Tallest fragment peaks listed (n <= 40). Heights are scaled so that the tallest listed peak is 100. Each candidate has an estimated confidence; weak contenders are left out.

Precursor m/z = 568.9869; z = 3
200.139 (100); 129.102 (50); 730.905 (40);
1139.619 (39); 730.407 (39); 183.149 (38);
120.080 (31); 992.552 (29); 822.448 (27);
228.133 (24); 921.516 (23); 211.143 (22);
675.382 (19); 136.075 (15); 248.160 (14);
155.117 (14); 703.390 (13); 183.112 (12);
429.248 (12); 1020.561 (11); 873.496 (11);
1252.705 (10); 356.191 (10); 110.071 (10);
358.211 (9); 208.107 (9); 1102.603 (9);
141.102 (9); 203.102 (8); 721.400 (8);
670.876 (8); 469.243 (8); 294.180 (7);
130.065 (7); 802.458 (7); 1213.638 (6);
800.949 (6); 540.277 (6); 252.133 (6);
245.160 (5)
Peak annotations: 248.160 y2, 721.400 y6, 822.448 y7, 921.516 y8, 992.552 y9, 1139.619 y10, 1252.705 y11, 675.382 y12(2+), 228.133 b2, 356.191 b3, 703.390 y6-18, 730.407 y13-18(2+), 730.905 y13-17(2+), 200.139 a2, 183.149 internal PI-28, 211.143 internal PI, 358.211 internal PIF, 429.248 internal PIFA, 120.080 immonium F
Assignment: NIQPIFAVTSRMVKT
Estimated probability: 99%
Could also be: none close
Mods: none; Error: -0.2 ppm; Matched intensity: 69%; Bond coverage: 9 of 14; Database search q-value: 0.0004; Neutral mass: 1703.939 Da

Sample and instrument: Species: Homo sapiens. Conditions of this sample: material: tumor tissue; clinical group: clear cell renal cell carcinoma; extract: HLA class II peptides (Tü39 and L243 immunoprecipitation). The peptides were not produced by a protease digestion step. Data were collected with HCD fragmentation on LTQ Orbitrap.